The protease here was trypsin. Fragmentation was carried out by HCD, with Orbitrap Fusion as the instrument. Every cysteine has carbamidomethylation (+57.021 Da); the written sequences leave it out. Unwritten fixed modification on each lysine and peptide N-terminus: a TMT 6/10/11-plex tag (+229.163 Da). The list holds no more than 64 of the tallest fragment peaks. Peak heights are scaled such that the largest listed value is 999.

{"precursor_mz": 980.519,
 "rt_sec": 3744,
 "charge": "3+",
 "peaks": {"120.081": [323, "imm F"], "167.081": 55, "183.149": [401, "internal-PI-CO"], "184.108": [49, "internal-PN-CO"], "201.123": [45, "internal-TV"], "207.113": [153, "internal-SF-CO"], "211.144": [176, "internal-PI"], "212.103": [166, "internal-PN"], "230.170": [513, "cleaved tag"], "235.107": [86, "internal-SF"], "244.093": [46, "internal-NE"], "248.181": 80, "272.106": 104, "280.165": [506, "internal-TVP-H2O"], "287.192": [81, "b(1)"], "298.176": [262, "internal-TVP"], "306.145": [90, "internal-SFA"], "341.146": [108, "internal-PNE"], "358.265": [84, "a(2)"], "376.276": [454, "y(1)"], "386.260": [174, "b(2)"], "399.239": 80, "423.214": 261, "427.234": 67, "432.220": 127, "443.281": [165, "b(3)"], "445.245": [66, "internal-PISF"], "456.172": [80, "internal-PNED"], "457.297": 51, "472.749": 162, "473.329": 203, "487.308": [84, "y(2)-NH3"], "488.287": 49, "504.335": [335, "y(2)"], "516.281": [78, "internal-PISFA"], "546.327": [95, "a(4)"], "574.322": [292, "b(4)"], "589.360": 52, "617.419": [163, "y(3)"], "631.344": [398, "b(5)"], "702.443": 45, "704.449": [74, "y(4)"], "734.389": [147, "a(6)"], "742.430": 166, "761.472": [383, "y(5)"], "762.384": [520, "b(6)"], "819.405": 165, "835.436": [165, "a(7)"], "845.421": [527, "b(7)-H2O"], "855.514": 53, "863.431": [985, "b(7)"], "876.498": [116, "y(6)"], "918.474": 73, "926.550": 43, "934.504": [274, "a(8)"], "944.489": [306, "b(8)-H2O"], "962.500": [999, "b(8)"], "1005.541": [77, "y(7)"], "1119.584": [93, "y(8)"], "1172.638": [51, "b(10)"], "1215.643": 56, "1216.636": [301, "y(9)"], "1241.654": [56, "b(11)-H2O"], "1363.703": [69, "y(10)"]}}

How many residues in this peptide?
24 residues long.

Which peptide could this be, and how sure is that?
- GVGMGMTVPISFAVFPNEDGSLQK [0.99]

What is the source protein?
Heme-binding protein 1 (Hebp1, A0A9K3Y6Z3), residues 73 to 96.

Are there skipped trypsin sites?
It has none.